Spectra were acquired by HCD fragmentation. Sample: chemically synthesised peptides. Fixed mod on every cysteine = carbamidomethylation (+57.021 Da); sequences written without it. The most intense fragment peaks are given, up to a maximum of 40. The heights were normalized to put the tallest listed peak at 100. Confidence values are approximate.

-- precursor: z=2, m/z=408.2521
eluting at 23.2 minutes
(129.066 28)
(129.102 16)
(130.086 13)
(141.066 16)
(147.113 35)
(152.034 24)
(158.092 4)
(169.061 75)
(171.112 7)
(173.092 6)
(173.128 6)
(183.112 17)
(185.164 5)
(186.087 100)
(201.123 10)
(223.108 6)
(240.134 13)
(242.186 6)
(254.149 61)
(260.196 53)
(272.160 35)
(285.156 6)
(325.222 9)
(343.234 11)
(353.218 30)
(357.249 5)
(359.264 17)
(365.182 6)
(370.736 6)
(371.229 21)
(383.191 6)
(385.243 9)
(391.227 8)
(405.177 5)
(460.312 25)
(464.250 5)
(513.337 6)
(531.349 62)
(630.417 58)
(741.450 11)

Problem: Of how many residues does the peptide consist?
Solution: Peptide length = 8 residues.

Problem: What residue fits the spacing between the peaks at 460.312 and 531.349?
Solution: Observed difference: 71.037. Matching residue: alanine (A). Residue mass: 71.037.

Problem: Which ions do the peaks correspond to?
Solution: y1-H2O 129.102; y1-NH3 130.086; y1 147.113; a2 158.092; b2-NH3 169.061; internal-VA 171.112; internal-AT 173.092; internal-TV-CO 173.128; internal-TV-H2O 183.112; b2 186.087; internal-TV 201.123; y2-H2O 242.186; internal-VAT-H2O 254.149; y2 260.196; internal-VAT 272.160; b3 285.156; y3 359.264; y7-H2O 2+ 370.736; y7-NH3 2+ 371.229; internal-ATVI 385.243; y4 460.312; y5-H2O 513.337; y5 531.349; y6 630.417; y7-NH3 741.450

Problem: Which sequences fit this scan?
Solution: GQVATVIK
Confidence: confident
Other possibilities: -

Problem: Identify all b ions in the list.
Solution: b2 and b3.

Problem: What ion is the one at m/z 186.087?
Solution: The peak at m/z 186.087 is b2: the first 2 residues (GQ), charge 1+.

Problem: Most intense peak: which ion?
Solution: It is b2 at m/z 186.087: the first 2 residues (GQ), charge 1+.